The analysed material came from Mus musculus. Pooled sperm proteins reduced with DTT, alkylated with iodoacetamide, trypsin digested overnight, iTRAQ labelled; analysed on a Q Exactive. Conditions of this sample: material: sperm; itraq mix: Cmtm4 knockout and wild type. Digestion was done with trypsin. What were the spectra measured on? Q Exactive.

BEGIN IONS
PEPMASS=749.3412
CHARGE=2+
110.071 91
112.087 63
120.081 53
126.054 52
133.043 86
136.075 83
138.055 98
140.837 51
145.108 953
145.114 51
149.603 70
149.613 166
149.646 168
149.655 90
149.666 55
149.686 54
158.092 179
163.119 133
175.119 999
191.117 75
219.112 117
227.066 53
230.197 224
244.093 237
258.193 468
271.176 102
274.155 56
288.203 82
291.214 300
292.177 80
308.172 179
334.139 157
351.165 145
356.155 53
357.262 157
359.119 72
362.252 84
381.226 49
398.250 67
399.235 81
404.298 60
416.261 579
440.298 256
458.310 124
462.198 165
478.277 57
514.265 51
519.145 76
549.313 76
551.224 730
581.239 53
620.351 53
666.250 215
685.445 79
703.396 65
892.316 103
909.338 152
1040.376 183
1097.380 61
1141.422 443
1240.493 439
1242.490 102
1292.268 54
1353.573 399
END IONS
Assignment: [iTRAQ4plex]-IVTMNEDC[Carbamidomethyl]SER (near certain, 99%)
Modified residues: an iTRAQ 4-plex tag on the N-terminus and carbamidomethylation on C8 | Formula: C56[13C]3H100N17[15N]O23S2 | Precursor error: -2.8 ppm | Intensity explained: 56% | Cleavages seen: 8 of 10 | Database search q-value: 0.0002 | Protein match: Translin-associated factor X-interacting protein 1 (Tsnaxip1, Q99P25) | Taxon: Mus musculus
Peaks accounted for:
175.119 → y1
551.224 → y4
666.250 → y5
909.338 → y7
1040.376 → y8
1141.422 → y9
1240.493 → y10
258.193 → b1
357.262 → b2
458.310 → b3
703.396 → b5
158.092 → y1-NH3
892.316 → y7-NH3
440.298 → b3-H2O
230.197 → a1
244.093 → NE internal
359.119 → NED internal
112.087 → imm(R-NH3)
133.043 → imm(C(cam))
145.108 → tag ion